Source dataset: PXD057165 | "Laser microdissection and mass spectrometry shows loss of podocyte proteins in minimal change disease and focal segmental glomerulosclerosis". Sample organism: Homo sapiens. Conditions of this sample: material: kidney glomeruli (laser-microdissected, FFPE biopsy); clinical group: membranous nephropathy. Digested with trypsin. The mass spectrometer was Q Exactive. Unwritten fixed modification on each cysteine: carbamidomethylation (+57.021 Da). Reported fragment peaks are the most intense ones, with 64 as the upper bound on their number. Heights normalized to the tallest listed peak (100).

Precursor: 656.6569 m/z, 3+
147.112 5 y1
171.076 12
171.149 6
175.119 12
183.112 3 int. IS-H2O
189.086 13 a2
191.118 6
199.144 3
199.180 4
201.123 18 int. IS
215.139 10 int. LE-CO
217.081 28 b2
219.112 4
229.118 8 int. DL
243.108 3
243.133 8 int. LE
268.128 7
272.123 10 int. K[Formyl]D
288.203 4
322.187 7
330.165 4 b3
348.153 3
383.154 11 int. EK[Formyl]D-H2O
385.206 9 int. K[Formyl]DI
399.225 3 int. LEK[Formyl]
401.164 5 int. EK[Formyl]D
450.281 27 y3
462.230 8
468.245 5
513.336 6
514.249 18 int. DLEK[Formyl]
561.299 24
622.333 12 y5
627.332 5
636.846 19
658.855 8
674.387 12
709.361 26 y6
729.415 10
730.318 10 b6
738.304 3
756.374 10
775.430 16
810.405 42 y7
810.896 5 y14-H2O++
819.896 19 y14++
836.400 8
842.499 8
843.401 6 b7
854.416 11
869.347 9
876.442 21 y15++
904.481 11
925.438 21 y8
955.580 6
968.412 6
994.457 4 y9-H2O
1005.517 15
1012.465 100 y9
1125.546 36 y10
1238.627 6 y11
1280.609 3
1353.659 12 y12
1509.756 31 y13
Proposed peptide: TDLEK[Formyl]DIISDTSGDFRK 0.90
Elemental formula: C83H134N22O33; Calculated mass: 1966.9484 Da; Precursor mass error: +0.3 ppm; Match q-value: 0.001; Measured neutral mass: 1966.949 Da; Order taken from the database: T1-D2, G13-D14, F15-R16